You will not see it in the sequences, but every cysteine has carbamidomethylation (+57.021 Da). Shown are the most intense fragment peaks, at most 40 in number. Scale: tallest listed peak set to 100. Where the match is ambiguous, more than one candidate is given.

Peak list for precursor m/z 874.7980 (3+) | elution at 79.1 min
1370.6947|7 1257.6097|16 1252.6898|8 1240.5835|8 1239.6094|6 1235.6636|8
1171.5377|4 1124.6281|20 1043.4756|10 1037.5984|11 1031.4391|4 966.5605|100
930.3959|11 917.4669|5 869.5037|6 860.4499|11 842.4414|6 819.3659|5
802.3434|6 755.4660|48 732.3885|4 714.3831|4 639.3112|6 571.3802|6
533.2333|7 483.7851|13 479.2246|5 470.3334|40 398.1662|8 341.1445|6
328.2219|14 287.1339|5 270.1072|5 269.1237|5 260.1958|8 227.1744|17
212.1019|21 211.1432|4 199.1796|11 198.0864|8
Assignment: LLTPSGYQGPDQIQSAPNPSTPIIK, 0.99
Modifications: none
Formula: C117H188N30O38
Precursor error: +0.8 ppm
From protein: KH domain protein (TGME49_280370, S8GMW2)
Species: Toxoplasma gondii
Neutral mass: 2621.372 Da
Order not shown by the fragments: P4-Y7, P10-Q12, P19-S20, P22-I23, I24-K25
Explained peaks:
260.20: y2
470.33: y4
571.38: y5
755.47: y7
869.50: y8
966.56: y9
483.79: y9^2
1037.60: y10
1124.63: y11
1252.69: y12
227.17: b2
328.22: b3
732.39: b7
860.45: b8
917.47: b9
1257.61: b12
1370.69: b13
1235.66: y12-17
714.38: b7-18
842.44: b8-18
1239.61: b12-18
1240.58: b12-17
199.18: a2
211.14: int PI
212.10: int PN
269.12: int QSA-18
270.11: int GPD
287.13: int QSA
341.14: int PDQ
398.17: int QGPD
533.23: int PSGYQ

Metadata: Taxon: Toxoplasma gondii ME49. The protease here was trypsin. Data acquired on Orbitrap Eclipse.